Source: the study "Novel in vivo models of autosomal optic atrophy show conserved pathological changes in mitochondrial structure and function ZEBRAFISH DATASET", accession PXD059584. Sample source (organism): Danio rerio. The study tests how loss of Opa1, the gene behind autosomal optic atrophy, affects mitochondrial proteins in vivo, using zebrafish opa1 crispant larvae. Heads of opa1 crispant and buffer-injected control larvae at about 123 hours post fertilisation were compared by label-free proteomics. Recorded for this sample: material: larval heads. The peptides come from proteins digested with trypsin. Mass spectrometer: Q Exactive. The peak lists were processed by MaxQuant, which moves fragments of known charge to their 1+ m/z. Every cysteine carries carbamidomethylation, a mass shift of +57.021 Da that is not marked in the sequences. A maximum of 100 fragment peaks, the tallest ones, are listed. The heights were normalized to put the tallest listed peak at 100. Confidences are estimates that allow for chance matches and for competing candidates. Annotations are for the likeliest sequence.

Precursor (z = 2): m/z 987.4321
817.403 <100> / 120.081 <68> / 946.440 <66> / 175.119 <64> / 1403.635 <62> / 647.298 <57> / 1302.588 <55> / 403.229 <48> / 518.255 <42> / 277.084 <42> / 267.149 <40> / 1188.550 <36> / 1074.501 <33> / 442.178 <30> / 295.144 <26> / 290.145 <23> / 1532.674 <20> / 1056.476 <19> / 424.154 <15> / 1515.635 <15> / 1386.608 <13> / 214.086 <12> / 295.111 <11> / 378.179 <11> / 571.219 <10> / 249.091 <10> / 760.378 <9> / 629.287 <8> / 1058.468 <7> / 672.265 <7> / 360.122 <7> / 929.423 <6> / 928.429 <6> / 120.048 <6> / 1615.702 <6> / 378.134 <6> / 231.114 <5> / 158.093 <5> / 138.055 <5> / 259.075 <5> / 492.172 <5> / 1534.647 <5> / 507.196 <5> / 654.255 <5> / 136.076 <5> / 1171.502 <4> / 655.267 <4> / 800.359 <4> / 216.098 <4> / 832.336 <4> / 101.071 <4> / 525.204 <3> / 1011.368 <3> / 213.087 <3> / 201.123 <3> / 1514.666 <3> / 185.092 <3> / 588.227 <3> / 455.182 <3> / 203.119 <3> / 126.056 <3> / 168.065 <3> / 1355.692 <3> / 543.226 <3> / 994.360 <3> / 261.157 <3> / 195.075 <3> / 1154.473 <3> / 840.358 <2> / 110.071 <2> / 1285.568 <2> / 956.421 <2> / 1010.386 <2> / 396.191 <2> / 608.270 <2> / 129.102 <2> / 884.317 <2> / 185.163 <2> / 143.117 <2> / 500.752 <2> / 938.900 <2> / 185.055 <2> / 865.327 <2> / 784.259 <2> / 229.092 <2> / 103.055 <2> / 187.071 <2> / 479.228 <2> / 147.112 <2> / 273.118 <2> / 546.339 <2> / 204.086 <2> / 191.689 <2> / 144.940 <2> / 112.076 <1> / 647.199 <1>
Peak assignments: y1 +R (175.119); y2 +D (290.145); y3 +L (403.229); y4 +D (518.255); y5 +E (647.298); y6 +I (760.378); y7 +G (817.403); y8 +E (946.440); y9 +Q (1074.501); y10 +N (1188.550); y11 +N (1302.588); y12 +T (1403.635); y13 +E (1532.674); y14++ +M[Oxidation] (840.358); b2 +FF (295.144); b3 +M[Oxidation] (442.178); b4 +E (571.219); b5 +T (672.265); y1-NH3 (158.093); y2-NH3 (273.118); y5-H2O (629.287); y8-H2O (928.429); y8-NH3 (929.423); y11-NH3 (1285.568); y12-NH3 (1386.608); y13-H2O (1514.666); y13-NH3 (1515.635); b3-CH4SO (378.179); b5-CH4SO (608.270); b5-H2O (654.255); a2 (267.149); a4 (543.226); internal-EG (187.071); internal-TN (216.098); internal-NN (229.092); internal-M[Oxidation]E-CO (249.091); internal-M[Oxidation]E-H2O (259.075); internal-M[Oxidation]E (277.084); internal-FM[Oxidation] (295.111); internal-M[Oxidation]ET-H2O (360.122); internal-M[Oxidation]ET (378.134); internal-FM[Oxidation]E (424.154); internal-M[Oxidation]ETN (492.172); Imm-Q (101.071); Imm-F (120.081)
Proposed peptide: FFM[Oxidation]ETNNQEGIEDLDR
Posterior probability: 99%
Error: +1.2 ppm | Intensity explained: 85% | Bond coverage: 14 of 15 | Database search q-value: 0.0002 | From protein: Actinodin2 (and2, A9JRX1) | Protein's organism: Danio rerio | Neutral mass: 1972.850 Da